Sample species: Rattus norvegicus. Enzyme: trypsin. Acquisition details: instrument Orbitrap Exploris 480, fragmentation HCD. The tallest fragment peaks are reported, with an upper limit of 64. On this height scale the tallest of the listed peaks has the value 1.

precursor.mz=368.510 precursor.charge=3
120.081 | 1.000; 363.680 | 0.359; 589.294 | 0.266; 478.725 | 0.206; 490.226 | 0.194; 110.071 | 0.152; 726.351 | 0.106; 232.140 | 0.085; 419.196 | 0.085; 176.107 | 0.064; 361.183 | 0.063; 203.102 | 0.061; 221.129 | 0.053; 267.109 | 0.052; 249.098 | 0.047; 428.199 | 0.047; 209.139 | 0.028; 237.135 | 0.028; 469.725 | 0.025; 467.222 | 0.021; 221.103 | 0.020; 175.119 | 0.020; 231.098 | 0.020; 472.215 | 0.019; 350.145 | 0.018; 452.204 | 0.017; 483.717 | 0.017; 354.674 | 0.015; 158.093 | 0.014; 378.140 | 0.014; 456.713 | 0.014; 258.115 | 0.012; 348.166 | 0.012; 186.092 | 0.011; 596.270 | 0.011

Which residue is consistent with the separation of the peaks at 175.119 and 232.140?
The two peaks differ by 57.021; this matches glycine (G), residue mass 57.021.

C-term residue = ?
Arginine (R)

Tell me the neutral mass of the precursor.
1102.508 Da, which is the difference m/z − 1.00728 multiplied by 3.

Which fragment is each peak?
110.071 [immonium H], 120.081 [immonium F], 158.093 [y1-NH3], 175.119 [y1], 203.102 [internal-TE-CO], 209.139 [internal-HV-CO], 221.129 [a2], 231.098 [internal-TE], 232.140 [y2], 237.135 [internal-HV], 249.098 [internal-EH-H2O], 258.115 [b4^2+], 267.109 [internal-EH], 354.674 [y6-H2O^2+], 361.183 [y3], 363.680 [y6^2+], 419.196 [y7-H2O^2+], 428.199 [y7^2+], 467.222 [internal-TEHV], 469.725 [y8-H2O^2+], 472.215 [y4-H2O], 478.725 [y8^2+], 490.226 [y4], 589.294 [y5], 726.351 [y6]

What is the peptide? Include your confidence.
FTEHVEEGR
Match confidence: secure, 99%
Runners-up: none found

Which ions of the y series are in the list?
y1, y2, y3, y4, y5, y6, y7 and y8.

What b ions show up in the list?
b4.

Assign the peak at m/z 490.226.
Ion: y4. m/z: 490.226. Corresponds to the last 4 residues (EEGR), charge 1+.

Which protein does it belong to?
Flavin-containing monooxygenase 1 (Fmo1, P36365), residues 43 to 51.